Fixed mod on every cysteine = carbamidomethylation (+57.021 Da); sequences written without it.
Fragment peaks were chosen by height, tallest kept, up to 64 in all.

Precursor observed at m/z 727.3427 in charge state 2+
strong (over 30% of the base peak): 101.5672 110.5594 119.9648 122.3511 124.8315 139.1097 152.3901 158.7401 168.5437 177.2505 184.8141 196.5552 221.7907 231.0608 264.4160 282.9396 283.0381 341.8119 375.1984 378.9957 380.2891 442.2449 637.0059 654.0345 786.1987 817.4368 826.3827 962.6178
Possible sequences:
* DDVGSYTVEINNK [90%]
Mods: none; Bonds covered: 3 of 12; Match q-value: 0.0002; Order taken from the database: V3-Y6, T7-I10, N11-K13
Interpreted peaks: 375.1984 [y3]; 817.4368 [y7]; 231.0608 [b2]

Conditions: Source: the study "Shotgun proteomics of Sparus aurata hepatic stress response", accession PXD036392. The material is from Sparus aurata. Label-free shotgun proteomics of gilthead seabream liver to characterise the hepatic stress response. Three separate trials (overcrowding, repeated net handling with air exposure, and hypoxia) each compared a control group with a challenged group in triplicate tanks, with two fish sampled per tank. Sample details: material: liver; trial: net handling; time: 45 days. Digestion of the proteins employed trypsin. The experiment used Q Exactive as its mass spectrometer.